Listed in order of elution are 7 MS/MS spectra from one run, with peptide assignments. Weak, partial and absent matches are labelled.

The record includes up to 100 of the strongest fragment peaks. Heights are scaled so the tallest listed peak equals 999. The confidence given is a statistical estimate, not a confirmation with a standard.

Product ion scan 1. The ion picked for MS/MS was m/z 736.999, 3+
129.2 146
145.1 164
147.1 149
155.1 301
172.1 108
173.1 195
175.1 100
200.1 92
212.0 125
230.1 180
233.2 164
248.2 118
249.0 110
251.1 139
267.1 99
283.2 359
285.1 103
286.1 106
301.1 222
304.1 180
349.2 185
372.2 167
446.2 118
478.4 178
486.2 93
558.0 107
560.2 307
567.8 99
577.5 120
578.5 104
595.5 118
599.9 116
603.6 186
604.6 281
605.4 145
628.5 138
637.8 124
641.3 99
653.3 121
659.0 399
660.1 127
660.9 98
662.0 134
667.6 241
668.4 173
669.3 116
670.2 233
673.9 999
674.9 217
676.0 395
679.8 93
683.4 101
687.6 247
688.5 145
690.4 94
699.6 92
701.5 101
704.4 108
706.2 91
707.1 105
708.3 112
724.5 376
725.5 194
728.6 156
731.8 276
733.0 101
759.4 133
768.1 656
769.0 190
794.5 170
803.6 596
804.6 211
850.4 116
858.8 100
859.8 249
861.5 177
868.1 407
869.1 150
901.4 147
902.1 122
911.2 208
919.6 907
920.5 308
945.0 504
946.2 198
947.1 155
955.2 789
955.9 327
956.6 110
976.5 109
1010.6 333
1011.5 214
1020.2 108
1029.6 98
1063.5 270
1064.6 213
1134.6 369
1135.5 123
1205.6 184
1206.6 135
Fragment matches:
- y1-H2O, 129.2
- a2, 145.1
- y1, 147.1
- b2-H2O, 155.1
- b2, 173.1
- y2, 248.2
- b3-H2O, 283.2
- b3, 301.1
- y3, 349.2
- b4, 372.2
- y4, 478.4
- y10++, 567.8
- y5, 577.5
- y11++, 603.6
- y12++, 667.6
- y13++ or y6, 724.5
- y14++, 768.1
- y15++, 803.6
- y7, 861.5
- y16++, 868.1
- y17++, 919.6
- y18++, 955.2
- y8, 976.5
- y9, 1063.5
- y9 13C, 1064.6
- y10, 1134.6
- y10 13C, 1135.5
- y11, 1205.6
- y11 13C, 1206.6
Candidates:
1) ATQACEASNQAASDHFVETTK 90%
Precursor neutral mass: 2207.975 Da

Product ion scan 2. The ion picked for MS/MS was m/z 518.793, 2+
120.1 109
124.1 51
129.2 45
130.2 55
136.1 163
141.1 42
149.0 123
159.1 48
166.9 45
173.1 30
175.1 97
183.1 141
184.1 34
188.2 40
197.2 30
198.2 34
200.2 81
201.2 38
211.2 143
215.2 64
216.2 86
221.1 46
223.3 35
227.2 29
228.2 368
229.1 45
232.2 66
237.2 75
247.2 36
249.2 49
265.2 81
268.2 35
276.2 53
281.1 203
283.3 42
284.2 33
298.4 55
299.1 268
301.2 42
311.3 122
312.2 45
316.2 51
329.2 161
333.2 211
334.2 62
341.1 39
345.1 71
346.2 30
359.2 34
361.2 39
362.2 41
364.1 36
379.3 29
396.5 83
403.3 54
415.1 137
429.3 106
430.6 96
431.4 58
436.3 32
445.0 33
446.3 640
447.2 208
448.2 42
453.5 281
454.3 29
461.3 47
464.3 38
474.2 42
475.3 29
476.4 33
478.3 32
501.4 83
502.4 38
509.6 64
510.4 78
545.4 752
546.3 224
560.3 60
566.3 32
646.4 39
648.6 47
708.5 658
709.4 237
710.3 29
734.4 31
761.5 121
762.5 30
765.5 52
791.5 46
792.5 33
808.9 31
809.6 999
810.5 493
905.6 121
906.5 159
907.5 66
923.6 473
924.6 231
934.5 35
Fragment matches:
- imm. Y, 136.1
- y1, 175.1
- a2, 200.2
- b2-NH3, 211.2
- b2, 228.2
- a3, 301.2
- b3-H2O, 311.3
- b3, 329.2
- y4-NH3, 429.3
- y4, 446.3
- y4 13C, 447.2
- a4, 464.3
- b4-H2O, 474.2
- y5, 545.4
- y5 13C, 546.3
- y6, 708.5
- y6 13C, 709.4
- y7, 809.6
- y7 13C, 810.5
- y8-H2O, 905.6
- y8-NH3, 906.5
- y8-NH3 13C, 907.5
- y8, 923.6
- y8 13C, 924.6
Candidates:
1) LNTYVSLAR 99%
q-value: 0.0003; Precursor neutral mass: 1035.571 Da; Stretches of unproven order: S6-A8

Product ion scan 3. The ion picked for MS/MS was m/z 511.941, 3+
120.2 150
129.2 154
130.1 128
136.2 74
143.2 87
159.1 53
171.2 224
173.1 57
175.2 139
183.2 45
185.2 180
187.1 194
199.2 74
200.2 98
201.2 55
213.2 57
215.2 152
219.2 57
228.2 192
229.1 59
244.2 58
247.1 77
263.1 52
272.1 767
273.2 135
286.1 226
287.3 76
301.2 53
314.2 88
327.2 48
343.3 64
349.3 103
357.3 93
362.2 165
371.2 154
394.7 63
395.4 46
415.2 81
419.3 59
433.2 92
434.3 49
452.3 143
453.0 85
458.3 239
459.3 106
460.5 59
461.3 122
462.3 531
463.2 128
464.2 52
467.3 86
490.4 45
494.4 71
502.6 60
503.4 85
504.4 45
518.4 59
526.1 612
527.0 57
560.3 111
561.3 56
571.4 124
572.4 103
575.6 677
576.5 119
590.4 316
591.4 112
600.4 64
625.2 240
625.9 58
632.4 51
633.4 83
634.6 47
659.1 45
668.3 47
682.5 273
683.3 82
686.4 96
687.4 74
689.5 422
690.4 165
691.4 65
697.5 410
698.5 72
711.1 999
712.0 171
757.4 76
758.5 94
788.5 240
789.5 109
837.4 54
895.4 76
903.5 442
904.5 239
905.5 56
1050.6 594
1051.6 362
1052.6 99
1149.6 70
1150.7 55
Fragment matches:
- imm. F, 120.2
- a2, 143.2
- b2, 171.2
- y1, 175.2
- y3++, 183.2
- y2-H2O, 244.2
- b3, 286.1
- a4, 357.3
- y7++, 394.7
- y8++, 452.3
- y4, 462.3
- y4 13C, 463.2
- y9++, 526.1
- y10++, 575.6
- y5, 590.4
- y5 13C, 591.4
- y11++, 625.2
- y12++, 682.5
- y6, 689.5
- y6 13C, 690.4
- y13++, 711.1
- y7, 788.5
- y7 13C, 789.5
- y8, 903.5
- y8 13C, 904.5
- y9, 1050.6
- y9 13C, 1051.6
- y10, 1149.6
- y10 13C, 1150.7
Candidates:
1) IGDVVFDVVKPCSR 90%
Precursor neutral mass: 1532.801 Da

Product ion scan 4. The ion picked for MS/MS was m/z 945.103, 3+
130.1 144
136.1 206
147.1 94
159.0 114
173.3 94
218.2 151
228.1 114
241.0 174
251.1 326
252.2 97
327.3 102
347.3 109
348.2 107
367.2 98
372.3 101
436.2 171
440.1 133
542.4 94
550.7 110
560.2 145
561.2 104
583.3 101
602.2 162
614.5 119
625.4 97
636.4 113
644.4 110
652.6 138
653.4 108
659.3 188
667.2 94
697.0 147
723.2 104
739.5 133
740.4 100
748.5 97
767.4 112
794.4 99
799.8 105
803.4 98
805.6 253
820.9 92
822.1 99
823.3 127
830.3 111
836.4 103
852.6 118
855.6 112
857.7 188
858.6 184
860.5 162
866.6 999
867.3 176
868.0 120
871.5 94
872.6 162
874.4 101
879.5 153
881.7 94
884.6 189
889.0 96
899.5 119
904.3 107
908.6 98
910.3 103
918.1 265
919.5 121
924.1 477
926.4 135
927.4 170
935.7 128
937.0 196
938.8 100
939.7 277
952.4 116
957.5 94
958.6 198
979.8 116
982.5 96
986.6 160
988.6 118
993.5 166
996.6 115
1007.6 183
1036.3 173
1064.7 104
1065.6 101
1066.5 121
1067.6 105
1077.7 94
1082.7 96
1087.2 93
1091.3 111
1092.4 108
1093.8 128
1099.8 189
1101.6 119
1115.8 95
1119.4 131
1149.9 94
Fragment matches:
- imm. Y, 136.1
- y1, 147.1
- y2, 218.2
- b2, 241.0
- b4-H2O++, 251.1
- y3, 347.3
- b3, 372.3
- b7, 803.4
- y8, 836.4
- b16++, 884.6
- y18++, 958.6
- y10, 1066.5
Candidates:
1) HCMM[+15.9949]NGLDSIGLTLQHDDAIAAYEAK 70%
2) HCM[+15.9949]MNGLDSIGLTLQHDDAIAAYEAK 15%
Positional isomers that this scan does not fully resolve.
Precursor neutral mass: 2832.287 Da

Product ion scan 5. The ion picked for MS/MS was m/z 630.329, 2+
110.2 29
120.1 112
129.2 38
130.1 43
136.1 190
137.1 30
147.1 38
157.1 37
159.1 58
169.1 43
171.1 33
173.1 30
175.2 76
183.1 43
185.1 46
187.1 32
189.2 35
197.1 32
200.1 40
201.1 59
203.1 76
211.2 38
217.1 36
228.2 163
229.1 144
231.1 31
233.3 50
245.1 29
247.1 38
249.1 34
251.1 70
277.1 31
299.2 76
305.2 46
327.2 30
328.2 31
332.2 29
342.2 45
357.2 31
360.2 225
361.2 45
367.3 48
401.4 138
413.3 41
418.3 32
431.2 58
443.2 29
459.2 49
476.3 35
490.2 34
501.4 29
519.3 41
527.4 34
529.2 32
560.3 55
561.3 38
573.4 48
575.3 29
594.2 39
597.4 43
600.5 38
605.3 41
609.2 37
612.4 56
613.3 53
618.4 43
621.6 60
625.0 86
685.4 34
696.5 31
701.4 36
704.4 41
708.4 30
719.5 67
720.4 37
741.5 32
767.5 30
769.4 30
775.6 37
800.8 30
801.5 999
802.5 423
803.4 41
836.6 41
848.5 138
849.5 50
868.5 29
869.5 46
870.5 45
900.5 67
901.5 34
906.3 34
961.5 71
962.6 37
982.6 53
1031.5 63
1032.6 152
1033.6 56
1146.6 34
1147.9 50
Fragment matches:
- y1-H2O, 157.1
- y1, 175.2
- a2, 201.1
- b2-H2O, 211.2
- b2, 229.1
- a3, 332.2
- b3-H2O, 342.2
- b3, 360.2
- b3 13C, 361.2
- y7++, 401.4
- a4, 431.2
- y4, 476.3
- y5, 605.3
- y6, 704.4
- y7, 801.5
- y7 13C, 802.5
- b8-H2O, 869.5
- y8, 900.5
- y8 13C, 901.5
- y9, 1031.5
- y10, 1146.6
Candidates:
1) LDMVPVECVVR 90%
Precursor neutral mass: 1258.643 Da

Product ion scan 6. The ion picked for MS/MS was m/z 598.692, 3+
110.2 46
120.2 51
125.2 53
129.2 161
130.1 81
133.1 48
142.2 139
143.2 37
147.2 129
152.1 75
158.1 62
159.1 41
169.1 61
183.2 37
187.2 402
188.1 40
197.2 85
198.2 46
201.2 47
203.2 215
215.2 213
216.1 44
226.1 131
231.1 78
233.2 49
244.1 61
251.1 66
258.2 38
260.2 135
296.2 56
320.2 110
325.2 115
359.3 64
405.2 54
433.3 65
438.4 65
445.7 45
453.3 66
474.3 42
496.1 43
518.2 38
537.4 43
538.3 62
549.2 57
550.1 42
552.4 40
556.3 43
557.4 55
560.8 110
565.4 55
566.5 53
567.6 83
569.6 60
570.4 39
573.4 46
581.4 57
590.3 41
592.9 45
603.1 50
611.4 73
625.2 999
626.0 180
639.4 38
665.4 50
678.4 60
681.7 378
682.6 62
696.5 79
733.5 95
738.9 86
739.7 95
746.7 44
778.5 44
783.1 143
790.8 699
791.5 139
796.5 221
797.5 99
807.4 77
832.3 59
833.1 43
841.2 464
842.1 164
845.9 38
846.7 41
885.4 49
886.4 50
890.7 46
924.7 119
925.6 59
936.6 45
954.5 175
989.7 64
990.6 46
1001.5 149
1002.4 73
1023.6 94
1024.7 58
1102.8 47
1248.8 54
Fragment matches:
- y1-H2O, 129.2
- y1, 147.2
- a2, 187.2
- b2-H2O, 197.2
- b2, 215.2
- y2, 260.2
- y3, 359.3
- b4, 433.3
- y11++, 625.2
- y12++, 681.7
- y13++, 738.9
- y7-H2O, 778.5
- y14++, 790.8
- y7, 796.5
- y7 13C, 797.5
- y15++, 841.2
- y8, 924.7
- y8 13C, 925.6
- y9, 1023.6
- y9 13C, 1024.7
- y11, 1248.8
Candidates:
1) LTCDIPQVKPLNIVIK 90%
Precursor neutral mass: 1793.054 Da

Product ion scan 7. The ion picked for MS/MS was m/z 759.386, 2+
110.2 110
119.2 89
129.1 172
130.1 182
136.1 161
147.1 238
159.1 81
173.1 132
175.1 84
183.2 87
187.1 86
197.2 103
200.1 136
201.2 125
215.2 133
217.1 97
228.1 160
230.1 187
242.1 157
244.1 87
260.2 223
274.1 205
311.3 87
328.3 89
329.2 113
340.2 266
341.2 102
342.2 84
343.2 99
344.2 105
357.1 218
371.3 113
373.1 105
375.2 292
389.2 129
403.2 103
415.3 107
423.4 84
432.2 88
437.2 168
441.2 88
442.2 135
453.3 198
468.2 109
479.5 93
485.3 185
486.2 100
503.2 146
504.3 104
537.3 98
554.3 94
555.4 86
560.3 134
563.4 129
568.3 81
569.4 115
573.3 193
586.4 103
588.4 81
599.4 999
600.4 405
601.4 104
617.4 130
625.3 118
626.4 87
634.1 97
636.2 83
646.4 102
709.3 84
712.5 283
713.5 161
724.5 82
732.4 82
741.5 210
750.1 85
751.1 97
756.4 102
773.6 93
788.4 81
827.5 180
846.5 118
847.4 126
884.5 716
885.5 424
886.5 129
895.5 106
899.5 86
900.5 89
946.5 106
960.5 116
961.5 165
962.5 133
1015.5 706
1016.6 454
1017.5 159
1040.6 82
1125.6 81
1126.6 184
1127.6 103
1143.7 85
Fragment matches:
- y1-H2O, 129.1
- y1-NH3, 130.1
- y1, 147.1
- y2, 260.2
- b3, 274.1
- b4-H2O, 357.1
- y3-H2O, 371.3
- b4, 375.2
- y3, 389.2
- y4-NH3 or b5-H2O, 485.3
- b5, 503.2
- y5, 599.4
- y5 13C, 600.4
- y6, 712.5
- y6 13C, 713.5
- y7, 827.5
- y8, 884.5
- y8 13C, 885.5
- y9, 1015.5
- y9 13C, 1016.6
- y10-H2O, 1125.6
- y10-NH3, 1126.6
- y10-NH3 13C, 1127.6
- y10, 1143.7
Candidates:
1) GCLTQMGDIPLEIK 90%
Precursor neutral mass: 1516.757 Da

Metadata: Protease for the digest: trypsin. Acquired on Orbitrap Fusion with HCD. Expect fragment mass errors of up to 0.5 m/z.